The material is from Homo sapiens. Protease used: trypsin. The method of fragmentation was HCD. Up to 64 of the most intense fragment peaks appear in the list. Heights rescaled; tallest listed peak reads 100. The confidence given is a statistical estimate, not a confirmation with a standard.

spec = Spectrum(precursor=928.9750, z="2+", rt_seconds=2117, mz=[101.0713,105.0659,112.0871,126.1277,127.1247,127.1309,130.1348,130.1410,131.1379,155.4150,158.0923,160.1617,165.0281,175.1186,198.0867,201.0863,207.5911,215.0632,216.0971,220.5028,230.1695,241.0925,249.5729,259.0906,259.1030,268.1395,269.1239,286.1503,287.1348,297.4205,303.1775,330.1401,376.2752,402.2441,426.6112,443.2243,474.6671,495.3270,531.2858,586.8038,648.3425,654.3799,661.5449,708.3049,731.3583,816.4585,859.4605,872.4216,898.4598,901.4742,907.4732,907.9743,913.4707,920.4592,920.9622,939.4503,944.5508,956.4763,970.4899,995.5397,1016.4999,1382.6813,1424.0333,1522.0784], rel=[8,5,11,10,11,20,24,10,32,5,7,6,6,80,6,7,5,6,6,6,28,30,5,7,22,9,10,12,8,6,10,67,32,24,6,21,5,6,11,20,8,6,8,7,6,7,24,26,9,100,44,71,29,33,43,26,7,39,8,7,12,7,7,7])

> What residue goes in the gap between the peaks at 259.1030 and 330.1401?
The gap amounts to 71.0371; the matching residue is alanine (A) at residue mass 71.0371.

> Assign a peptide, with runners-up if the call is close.
#1 (+43.01)-SQALLERDGLAEEVQR (99%)

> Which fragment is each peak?
175.1186 (y1) | 303.1775 (y2) | 402.2441 (y3) | 531.2858 (y4) | 901.4742 (y8) | 1016.4999 (y9) | 586.8038 (y10++) | 259.1030 (b2) | 330.1401 (b3) | 443.2243 (b4) | 956.4763 (b8) | 158.0923 (y1-NH3) | 286.1503 (y2-NH3) | 241.0925 (b2-H2O) | 939.4503 (b8-NH3) | 920.4592 (prec-NH3++) | 201.0863 (internal AE) | 259.0906 (internal EE) | 101.0713 (imm(Q)) | 112.0871 (imm(R-NH3)) | 920.9622 (prec-NH3++ isotope)

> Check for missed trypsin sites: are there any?
The count is 1, after R7.

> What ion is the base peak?
m/z 901.4742 is identified as y8, representing the last 8 residues (GLAEEVQR), charge 1+.

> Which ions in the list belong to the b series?
b2, b3, b4 and b8.

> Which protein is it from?
Alpha-internexin (INA, Q16352), residues 162 to 177.